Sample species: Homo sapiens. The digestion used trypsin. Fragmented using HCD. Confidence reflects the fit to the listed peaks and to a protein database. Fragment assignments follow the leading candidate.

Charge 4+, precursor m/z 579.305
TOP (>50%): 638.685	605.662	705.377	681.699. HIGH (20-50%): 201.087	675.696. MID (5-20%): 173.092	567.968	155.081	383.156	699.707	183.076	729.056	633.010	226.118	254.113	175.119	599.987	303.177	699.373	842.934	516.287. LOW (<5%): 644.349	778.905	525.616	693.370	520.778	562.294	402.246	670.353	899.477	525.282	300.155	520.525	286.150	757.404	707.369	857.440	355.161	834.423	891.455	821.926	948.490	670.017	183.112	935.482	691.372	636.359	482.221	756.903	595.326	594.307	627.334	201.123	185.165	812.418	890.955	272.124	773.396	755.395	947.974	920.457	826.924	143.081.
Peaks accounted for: 175.119 (y1+); 303.177 (y2+); 402.246 (y3+); 516.287 (y4+); 644.349 (y5+); 773.396 (y6+); 920.457 (y7+); 595.326 (y9++); 525.282 (y12+++); 567.968 (y13+++); 605.662 (y14+++); 638.685 (y15+++); 681.699 (y16+++); 705.377 (y17+++); 729.056 (y18+++); 201.087 (b2+); 272.124 (b3+); 286.150 (y2-NH3+); 778.905 (y12-NH3++); 842.934 (y13-NH3++); 899.477 (y14-NH3++); 183.076 (b2-H2O+); 254.113 (b3-H2O+); 383.156 (b4-H2O+); 482.221 (b5-H2O+); 826.924 (b14-H2O++); 890.955 (b15-H2O++); 891.455 (b15-NH3++); 947.974 (b16-H2O++); 173.092 (a2+); 143.081 (AA internal); 300.155 (AEV internal); 525.616 (y12+++ 13C)
Best candidate: EAAEVLQNNRRLFEQNVQR, 99%
Modifications: none; Elemental formula: C97H160N34O32; Calculated monoisotopic mass: 2313.1938 Da; Bond coverage: 15 of 18; Protein: NEDD8-conjugating enzyme Ubc12 (UBE2M, P61081); Protein positions: 148-166; Organism: Homo sapiens; Observed mass: 2313.191 Da; Order not shown by the fragments: N8-R10, R11-L12